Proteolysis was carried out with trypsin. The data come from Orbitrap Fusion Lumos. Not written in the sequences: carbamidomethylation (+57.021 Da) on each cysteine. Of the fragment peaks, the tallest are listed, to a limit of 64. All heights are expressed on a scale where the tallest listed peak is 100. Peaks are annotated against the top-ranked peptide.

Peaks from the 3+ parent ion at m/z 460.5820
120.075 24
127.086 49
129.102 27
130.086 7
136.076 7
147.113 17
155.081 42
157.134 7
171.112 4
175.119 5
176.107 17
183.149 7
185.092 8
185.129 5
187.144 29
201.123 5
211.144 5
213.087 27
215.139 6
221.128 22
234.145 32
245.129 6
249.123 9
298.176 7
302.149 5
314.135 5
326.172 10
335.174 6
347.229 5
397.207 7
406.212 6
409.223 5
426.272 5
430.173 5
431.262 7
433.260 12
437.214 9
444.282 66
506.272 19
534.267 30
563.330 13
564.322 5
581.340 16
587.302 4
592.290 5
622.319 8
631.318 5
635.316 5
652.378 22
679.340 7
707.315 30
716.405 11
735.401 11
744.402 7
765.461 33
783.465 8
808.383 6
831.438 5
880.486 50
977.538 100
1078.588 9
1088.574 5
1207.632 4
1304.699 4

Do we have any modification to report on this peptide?
No reportable modification.

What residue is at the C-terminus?
K = lysine.

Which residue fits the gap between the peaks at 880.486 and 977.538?
Subtraction gives 97.052, which matches the residue mass of proline (P) (97.053).

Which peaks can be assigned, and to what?
147.113 → y1
234.145 → y2
347.229 → y3
444.282 → y4
581.340 → y5
652.378 → y6
765.461 → y7
880.486 → y8
977.538 → y9
1078.588 → y10
409.223 → y11 3+
155.081 → b2
302.149 → b3
129.102 → y1-H2O
130.086 → y1-NH3
426.272 → y4-H2O
563.330 → y5-H2O
1304.699 → y12-H2O
127.086 → a2
157.134 → internal LA-CO
183.149 → internal PI-CO
185.092 → internal PD-CO
185.129 → internal LA
201.123 → internal IS
211.144 → internal PI
213.087 → internal PD
221.128 → internal FT-CO
245.129 → internal PF
249.123 → internal FT
298.176 → internal PIS
314.135 → internal TPD
326.172 → internal PDL
397.207 → internal PDLA
437.214 → internal DLAH
534.267 → internal PDLAH
631.318 → internal PDLAHP

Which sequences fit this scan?
GPFTPDLAHPISK (confidence 0.99)